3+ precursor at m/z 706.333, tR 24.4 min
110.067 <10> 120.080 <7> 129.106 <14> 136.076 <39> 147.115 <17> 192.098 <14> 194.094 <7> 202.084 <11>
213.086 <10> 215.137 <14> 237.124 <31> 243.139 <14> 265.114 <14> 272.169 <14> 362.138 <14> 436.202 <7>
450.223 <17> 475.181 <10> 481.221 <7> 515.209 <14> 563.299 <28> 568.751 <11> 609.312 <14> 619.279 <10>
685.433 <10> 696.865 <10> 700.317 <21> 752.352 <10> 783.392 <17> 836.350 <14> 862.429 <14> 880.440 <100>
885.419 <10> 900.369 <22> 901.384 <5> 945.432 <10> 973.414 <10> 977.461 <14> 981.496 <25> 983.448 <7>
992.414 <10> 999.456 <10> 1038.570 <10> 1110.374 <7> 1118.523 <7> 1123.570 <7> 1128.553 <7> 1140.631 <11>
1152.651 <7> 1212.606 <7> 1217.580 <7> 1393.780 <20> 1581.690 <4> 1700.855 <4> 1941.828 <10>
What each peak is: y1 +K 147.115, y4 +SSE 450.223, y5 +L 563.299, y7 +GY 783.392, y8 +P 880.440, y9 +T 981.496, y11++ +VH 609.312, y17++ 977.461, b2 +YT 265.114, b7 900.369, b8 +V 999.456, b9++ +H 568.751, b10++ +T 619.279, y8-H2O 862.429, b3-H2O 362.138, a2 237.124, precursor-H2O+++ 700.317, Y immonium 136.076
Putative IDs: {"YTDYNKDVHTPGYLSSEK": "99%"}
Mods: none | Theoretical neutral mass: 2115.9749 Da | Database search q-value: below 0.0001 | Observed mass: 2115.977 Da

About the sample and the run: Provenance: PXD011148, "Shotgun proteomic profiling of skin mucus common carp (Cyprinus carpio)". The sample was prepared from Cyprinus carpio. The sample: material: skin mucus; treatment: Ichthyophthirius multifiliis exposure by cohabitation; time: 9 days post-exposure; group: exposed 9 days. Digest: trypsin. The experiment used TripleTOF 5600 as its mass spectrometer.